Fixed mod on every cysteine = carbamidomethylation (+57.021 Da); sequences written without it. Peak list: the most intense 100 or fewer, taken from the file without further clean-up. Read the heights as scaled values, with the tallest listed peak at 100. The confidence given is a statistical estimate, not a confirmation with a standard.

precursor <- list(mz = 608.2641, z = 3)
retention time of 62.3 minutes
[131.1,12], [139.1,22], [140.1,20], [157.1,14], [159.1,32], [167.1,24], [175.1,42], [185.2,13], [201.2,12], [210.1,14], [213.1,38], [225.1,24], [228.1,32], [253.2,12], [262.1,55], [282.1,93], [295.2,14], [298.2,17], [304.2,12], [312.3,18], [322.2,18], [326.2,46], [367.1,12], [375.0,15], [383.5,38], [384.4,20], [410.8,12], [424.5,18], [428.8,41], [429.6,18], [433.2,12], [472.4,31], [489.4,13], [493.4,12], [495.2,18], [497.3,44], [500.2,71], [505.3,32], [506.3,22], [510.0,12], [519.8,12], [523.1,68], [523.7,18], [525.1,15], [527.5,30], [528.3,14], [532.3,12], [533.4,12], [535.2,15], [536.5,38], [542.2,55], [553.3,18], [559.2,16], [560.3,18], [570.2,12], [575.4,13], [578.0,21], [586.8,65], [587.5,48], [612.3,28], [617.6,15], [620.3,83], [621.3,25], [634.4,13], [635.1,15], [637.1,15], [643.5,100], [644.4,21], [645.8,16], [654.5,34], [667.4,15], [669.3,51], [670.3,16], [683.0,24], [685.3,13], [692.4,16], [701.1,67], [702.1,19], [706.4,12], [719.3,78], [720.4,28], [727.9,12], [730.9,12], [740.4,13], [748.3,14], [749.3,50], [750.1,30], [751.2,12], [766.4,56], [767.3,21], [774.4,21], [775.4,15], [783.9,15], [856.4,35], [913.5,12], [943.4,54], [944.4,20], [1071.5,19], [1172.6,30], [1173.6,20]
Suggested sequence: TGS(+79.97)PDITQSHVDNESR, 0.95
PTMs: phosphorylation on S3; Formula: C69H112N23O33P; Calculated mass: 1821.7531 Da; Precursor error: +9.5 ppm; Intensity explained: 43%; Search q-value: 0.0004; Protein's organism: Saccharomyces cerevisiae; Measured neutral mass: 1821.770 Da; Residues the ladder does not order: T1-G2, N13-E14
Marked peaks: 131.1 a2 | 157.1 y1-H2O | 159.1 b2 | 175.1 y1 | 228.1 b3-H3PO4 | 253.2 y4++ | 262.1 y2 | 298.2 a3 | 326.2 b3 | 428.8 y7++ | 472.4 y8++ | 500.2 y13+++ | 505.3 y4 | 536.5 y9++ | 586.8 y10++ | 620.3 y5 | 621.3 y5 isotope | 643.5 y11++ | 701.1 y12++ | 719.3 y6 | 720.4 y6 isotope | 749.3 y13++ | 856.4 y7 | 943.4 y8 | 944.4 y8 isotope | 1071.5 y9 | 1172.6 y10 | 1173.6 y10 isotope

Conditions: The origin of the sample is Saccharomyces cerevisiae. The digestion used trypsin. MS/MS acquired on Orbitrap Fusion Lumos. Fragment tolerance: 0.5 m/z.